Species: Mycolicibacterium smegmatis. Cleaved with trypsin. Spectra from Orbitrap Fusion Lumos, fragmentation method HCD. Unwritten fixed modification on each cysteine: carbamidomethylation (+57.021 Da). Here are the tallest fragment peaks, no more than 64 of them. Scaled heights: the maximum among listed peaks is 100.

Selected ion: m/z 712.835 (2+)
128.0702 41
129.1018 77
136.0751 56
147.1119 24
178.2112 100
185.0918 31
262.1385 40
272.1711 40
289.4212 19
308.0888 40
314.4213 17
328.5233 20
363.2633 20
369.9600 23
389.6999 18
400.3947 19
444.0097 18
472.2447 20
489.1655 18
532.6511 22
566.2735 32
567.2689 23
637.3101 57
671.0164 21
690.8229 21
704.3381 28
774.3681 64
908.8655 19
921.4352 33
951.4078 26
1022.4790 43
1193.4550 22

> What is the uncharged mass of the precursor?
1423.655 Da, found by subtracting 1.00728 from the m/z and multiplying the difference by 2.

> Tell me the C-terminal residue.
R, arginine.

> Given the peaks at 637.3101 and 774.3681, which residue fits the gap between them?
Difference 137.0580, in line with histidine (H) (residue mass 137.0589).

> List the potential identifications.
{"TTAETFHAMYPR": "high, 99%"}

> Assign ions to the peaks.
272.1711,y2
566.2735,y4
637.3101,y5
774.3681,y6
921.4352,y7
1022.4790,y8
185.0918,b2-H2O
136.0751,immonium Y

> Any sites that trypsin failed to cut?
The peptide contains none.